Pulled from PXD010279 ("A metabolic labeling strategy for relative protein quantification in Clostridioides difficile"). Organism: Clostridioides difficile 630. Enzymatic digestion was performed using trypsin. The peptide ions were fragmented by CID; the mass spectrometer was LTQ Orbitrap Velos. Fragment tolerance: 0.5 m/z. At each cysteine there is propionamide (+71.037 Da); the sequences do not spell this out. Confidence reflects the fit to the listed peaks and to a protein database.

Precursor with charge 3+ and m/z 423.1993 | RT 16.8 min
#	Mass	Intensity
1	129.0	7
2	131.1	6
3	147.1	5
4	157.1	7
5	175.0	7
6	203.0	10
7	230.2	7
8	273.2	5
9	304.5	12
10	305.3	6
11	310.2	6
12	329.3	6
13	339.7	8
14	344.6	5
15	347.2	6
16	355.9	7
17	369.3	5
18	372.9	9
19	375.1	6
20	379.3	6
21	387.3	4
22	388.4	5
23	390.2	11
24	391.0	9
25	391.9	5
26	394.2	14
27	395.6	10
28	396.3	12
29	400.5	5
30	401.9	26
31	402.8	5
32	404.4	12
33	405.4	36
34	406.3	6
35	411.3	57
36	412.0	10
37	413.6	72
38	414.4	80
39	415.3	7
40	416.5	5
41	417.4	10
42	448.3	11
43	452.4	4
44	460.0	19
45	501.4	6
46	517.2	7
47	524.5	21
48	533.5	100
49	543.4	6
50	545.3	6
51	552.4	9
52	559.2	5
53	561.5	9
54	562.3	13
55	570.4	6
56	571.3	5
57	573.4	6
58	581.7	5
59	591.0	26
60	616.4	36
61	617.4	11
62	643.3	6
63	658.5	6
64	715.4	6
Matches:
1) SDM[Oxidation]DKLNTAEK: near certain
Modified residues: oxidation on M3
Elemental formula: C50H86N14O22S
Theoretical neutral mass: 1266.5762 Da
Mass error: -0.1 ppm
Matched intensity: 31%
Species: Clostridioides difficile
Precursor neutral mass: 1266.576 Da
Annotated peaks: 147.1 is y1, 203.0 is b2, 347.2 is y3, 401.9 is b7-H2O^2, 417.4 is p-H2O^3, 448.3 is y4, 460.0 is y8^2, 524.5 is y9-H2O^2, 533.5 is y9^2, 552.4 is b10-H2O^2, 561.5 is b10^2, 562.3 is y5, 591.0 is y10^2